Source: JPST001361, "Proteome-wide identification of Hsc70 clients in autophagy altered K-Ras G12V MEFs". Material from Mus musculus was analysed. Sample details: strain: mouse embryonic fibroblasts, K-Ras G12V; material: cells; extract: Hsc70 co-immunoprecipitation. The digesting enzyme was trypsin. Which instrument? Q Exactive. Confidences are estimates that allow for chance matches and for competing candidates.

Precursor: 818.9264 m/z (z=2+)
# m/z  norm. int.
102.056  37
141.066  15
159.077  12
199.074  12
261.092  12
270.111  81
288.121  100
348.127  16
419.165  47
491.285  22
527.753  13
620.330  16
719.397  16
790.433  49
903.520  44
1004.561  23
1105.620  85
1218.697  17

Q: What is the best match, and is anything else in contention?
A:
#1 ASEMITTLAVESASVK - 99%

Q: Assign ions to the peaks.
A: 491.29: y5, 620.33: y6, 719.40: y7, 790.43: y8, 903.52: y9, 1004.56: y10, 1105.62: y11, 1218.70: y12, 159.08: b2, 288.12: b3, 419.17: b4, 141.07: b2-H2O, 270.11: b3-H2O, 261.09: int(EM), 348.13: int(SEM), 102.06: imm(E)

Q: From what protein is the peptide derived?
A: A-kinase anchor protein 12 (Akap12, Q9WTQ5), residues 1589 to 1604.

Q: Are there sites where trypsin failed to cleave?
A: No missed sites.